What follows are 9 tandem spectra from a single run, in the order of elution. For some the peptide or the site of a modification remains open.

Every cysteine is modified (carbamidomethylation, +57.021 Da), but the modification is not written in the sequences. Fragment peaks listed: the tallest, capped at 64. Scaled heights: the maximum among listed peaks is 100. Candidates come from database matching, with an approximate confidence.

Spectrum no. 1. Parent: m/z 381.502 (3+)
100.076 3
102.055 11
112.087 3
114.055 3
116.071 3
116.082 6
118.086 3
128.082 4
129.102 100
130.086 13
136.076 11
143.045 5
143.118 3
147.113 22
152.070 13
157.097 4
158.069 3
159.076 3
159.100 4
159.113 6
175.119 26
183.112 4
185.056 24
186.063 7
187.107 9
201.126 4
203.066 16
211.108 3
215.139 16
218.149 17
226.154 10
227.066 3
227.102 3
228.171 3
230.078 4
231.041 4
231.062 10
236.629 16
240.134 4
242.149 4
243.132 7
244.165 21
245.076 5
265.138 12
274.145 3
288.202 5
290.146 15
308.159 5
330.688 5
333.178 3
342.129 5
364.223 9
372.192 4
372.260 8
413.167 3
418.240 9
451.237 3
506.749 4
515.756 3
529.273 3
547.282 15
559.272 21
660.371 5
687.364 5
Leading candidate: unidentified

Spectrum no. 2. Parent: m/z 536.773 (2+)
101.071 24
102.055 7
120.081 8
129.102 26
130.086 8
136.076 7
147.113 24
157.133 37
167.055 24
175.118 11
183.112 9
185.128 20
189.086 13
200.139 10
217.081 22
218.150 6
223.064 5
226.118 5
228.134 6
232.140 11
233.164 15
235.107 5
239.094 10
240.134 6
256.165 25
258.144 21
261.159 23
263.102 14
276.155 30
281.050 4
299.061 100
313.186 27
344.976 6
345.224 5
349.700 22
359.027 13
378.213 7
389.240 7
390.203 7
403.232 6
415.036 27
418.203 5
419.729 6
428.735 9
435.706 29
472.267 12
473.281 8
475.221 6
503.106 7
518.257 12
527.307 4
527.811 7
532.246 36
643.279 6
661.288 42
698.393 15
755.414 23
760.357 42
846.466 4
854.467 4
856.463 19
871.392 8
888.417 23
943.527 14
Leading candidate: AIQVEGGGGER (0.99)
Labelled peaks:
- Imm-Q, 101.071
- Imm-E, 102.055
- a2, 157.133
- y1, 175.118
- b2, 185.128
- b3, 313.186
- y4, 418.203
- y9-H2O 2+, 435.706
- y5, 475.221
- y6, 532.246
- y7-H2O, 643.279
- y7, 661.288
- y8, 760.357
- y9-NH3, 871.392
- y9, 888.417

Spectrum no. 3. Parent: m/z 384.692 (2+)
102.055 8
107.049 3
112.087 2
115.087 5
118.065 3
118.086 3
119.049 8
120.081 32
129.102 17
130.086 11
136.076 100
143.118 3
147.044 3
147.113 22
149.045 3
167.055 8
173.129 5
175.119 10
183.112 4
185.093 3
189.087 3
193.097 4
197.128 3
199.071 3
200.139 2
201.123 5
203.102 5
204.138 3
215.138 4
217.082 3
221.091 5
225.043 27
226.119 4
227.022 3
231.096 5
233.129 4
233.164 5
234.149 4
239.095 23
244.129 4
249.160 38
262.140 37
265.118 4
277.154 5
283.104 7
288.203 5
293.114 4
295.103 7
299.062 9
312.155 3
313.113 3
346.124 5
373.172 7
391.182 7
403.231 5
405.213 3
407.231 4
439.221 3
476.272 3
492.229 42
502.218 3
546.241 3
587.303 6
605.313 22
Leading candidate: not identified

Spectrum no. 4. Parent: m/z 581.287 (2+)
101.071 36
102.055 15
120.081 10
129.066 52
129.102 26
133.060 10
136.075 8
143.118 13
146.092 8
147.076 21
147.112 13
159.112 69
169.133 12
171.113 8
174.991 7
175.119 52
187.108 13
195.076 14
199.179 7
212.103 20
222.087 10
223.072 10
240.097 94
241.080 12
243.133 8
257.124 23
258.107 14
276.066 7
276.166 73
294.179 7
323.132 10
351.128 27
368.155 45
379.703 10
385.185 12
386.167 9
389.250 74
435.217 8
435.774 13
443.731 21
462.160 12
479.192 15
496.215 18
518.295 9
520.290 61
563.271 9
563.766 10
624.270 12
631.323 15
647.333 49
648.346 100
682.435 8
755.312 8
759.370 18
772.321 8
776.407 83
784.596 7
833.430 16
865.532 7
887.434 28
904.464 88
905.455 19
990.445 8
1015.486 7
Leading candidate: EQQQQMLTR (0.99)
Labelled peaks:
- Imm-Q, 101.071
- a1, 102.055
- y1, 175.119
- b2-H2O, 240.097
- b2-NH3, 241.080
- internal-QQ, 257.124
- b2, 258.107
- y2, 276.166
- b3-H2O, 368.155
- y6-H2O 2+, 379.703
- internal-QQQ, 385.185
- b3, 386.167
- y3, 389.250
- y7-H2O 2+, 443.731
- b4-H2O, 496.215
- y4, 520.290
- b5-H2O, 624.270
- y5-NH3, 631.323
- y5, 648.346
- b6-H2O, 755.312
- y6, 776.407
- y7-NH3, 887.434
- y7, 904.464

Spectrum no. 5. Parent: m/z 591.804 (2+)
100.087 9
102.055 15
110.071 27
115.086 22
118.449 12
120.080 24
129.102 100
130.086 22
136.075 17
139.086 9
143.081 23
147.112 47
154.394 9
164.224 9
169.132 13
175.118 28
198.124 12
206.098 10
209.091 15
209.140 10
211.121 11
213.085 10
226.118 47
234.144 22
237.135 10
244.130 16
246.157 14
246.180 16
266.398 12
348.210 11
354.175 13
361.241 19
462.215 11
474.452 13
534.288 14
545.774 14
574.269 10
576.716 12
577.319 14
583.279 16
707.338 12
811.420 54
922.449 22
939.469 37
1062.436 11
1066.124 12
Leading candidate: DKQAYTDTLK (0.98)
Labelled peaks:
- y1-H2O, 129.102
- y1-NH3, 130.086
- Imm-Y, 136.075
- y1, 147.112
- b2-H2O, 226.118
- b2, 244.130
- b6 2+, 354.175
- y3, 361.241
- b8 2+, 462.215
- y9 2+, 534.288
- y5, 577.319
- prec-NH3 2+, 583.279
- b6, 707.338
- y7, 811.420
- y8-NH3, 922.449
- y8, 939.469

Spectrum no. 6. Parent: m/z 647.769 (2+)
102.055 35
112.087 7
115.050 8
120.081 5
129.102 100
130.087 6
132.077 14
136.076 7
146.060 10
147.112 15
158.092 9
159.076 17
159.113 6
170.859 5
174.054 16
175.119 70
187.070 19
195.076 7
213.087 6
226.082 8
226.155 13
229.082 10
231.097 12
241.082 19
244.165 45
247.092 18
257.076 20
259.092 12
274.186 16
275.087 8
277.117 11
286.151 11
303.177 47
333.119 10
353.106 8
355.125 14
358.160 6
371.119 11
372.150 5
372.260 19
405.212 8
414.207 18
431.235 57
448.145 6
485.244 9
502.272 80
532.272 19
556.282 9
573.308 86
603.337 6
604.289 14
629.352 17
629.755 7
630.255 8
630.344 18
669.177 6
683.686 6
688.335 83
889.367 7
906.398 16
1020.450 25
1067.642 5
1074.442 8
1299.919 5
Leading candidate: no peptide assigned

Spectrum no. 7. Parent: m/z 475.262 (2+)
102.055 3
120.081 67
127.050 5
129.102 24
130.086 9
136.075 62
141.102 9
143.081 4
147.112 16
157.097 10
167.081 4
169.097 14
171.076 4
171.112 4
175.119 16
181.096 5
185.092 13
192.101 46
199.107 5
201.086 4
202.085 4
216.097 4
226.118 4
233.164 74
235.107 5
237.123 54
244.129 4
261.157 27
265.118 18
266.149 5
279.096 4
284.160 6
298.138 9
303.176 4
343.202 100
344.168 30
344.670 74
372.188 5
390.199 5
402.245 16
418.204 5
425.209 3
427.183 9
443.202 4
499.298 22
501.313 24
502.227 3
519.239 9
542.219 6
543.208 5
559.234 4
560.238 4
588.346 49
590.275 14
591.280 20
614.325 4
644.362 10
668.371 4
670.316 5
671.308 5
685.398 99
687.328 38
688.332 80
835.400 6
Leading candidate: YTPSVVQR (0.90)
Labelled peaks:
- Imm-Y, 136.075
- y1, 175.119
- a2, 237.123
- b2, 265.118
- internal-PSV-H2O, 266.149
- internal-PSV, 284.160
- y2, 303.176
- y6 2+, 343.202
- y3, 402.245
- y4, 501.313
- y5, 588.346
- y6-NH3, 668.371
- y6, 685.398
Apparently also in the isolation window: IFPAEENK (2+, m/z 474.25): y1 147.112, b2 261.157, y3 390.199, y4 519.239, y5 590.275, b6 687.328

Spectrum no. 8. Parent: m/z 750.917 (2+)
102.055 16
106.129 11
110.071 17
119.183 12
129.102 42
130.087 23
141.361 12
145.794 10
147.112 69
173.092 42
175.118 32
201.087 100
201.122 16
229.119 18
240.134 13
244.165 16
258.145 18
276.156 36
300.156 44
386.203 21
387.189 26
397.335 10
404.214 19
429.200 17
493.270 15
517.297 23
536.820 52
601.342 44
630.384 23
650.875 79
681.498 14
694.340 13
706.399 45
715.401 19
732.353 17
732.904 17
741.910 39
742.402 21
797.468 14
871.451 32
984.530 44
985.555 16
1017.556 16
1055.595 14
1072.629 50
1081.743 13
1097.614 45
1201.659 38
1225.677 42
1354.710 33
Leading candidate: ISLLDENKALQEK (0.85)
Labelled peaks:
- Imm-E, 102.055
- y1-H2O, 129.102
- y1-NH3, 130.087
- y1, 147.112
- b2, 201.122
- y2-H2O, 258.145
- y2, 276.156
- y3-H2O, 386.203
- y3-NH3, 387.189
- y3, 404.214
- y4, 517.297
- prec-H2O 2+, 741.910
- prec-NH3 2+, 742.402
- b9, 984.530
- b10, 1097.614
- b11, 1225.677
- b12, 1354.710

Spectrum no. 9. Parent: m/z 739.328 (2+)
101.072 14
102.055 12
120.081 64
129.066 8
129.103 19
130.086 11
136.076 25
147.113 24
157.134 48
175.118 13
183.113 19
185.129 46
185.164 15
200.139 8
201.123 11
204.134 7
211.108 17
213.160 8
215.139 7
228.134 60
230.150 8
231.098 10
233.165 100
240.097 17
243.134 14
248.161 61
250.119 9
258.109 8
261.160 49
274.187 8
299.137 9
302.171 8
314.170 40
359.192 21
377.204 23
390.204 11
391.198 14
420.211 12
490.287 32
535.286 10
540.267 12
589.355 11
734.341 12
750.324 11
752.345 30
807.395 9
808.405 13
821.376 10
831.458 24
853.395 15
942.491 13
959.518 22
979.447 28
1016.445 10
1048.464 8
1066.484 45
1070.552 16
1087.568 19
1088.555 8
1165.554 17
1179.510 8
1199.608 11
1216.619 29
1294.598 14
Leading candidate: no confident match
Some peaks fit a peptide that may have been co-isolated: FLEQQNQVLETK (2+, m/z 738.89): y1 147.113, y2 248.161, b2 261.160, y3 377.204, b3 390.204, y4 490.287, y5 589.355, y7 831.458, y8 959.518, y9 1087.568, y10 1216.619

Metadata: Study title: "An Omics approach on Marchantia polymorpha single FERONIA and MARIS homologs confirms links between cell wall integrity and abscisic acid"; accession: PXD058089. Taxonomy: Marchantia polymorpha. Digested with trypsin. Mass spectrometer Q Exactive Plus, fragmentation HCD.